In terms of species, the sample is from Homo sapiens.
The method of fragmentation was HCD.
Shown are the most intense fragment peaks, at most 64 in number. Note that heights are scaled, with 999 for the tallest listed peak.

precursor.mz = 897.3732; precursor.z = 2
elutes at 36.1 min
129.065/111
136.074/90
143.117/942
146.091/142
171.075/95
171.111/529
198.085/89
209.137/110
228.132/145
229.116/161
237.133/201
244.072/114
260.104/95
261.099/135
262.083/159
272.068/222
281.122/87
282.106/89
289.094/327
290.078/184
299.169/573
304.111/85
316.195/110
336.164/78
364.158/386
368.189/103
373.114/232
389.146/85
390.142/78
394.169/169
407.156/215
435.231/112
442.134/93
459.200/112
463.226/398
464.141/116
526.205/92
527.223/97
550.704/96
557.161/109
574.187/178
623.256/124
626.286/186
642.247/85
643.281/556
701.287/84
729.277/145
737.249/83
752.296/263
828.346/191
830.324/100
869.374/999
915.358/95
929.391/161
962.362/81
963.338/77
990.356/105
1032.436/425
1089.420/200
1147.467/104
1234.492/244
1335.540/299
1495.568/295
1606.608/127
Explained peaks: 407.16 (y3), 643.28 (y5), 869.37 (y7), 1032.44 (y8), 1147.47 (y9), 1234.49 (y10), 1335.54 (y11), 1495.57 (y12), 171.11 (b2), 299.17 (b3), 459.20 (b4), 229.12 (y2-H2O), 389.15 (y3-H2O), 1606.61 (y13-NH3), 830.32 (b14-NH3++), 143.12 (a2), 209.14 (int. HV-CO), 228.13 (int. VQ), 237.13 (int. HV), 244.07 (int. C(cam)T-H2O), 260.10 (int. VC(cam)), 261.10 (int. QC(cam)-CO), 262.08 (int. C(cam)T), 272.07 (int. C(cam)E-H2O), 289.09 (int. QC(cam)), 290.08 (int. C(cam)E), 304.11 (int. TSD), 364.16 (int. PEH), 390.14 (int. QC(cam)T), 463.23 (int. PEHV), 464.14 (int. C(cam)TSD), 526.21 (int. EHVC(cam)), 527.22 (int. YPEH), 623.26 (int. PEHVC(cam)), 752.30 (int. PEHVC(cam)E), 136.07 (imm Y)
Leading candidate: AVQC(cam)TSDYPEHVC(cam)EV - 99%
Formula: C74H112N20O28S2; Monoisotopic mass: 1792.7396 Da; Explained intensity: 73%; Bonds covered: 9 of 14; Source protein: Spliceosome associated factor 3, U4/U6 recycling protein (SART3, Q15020)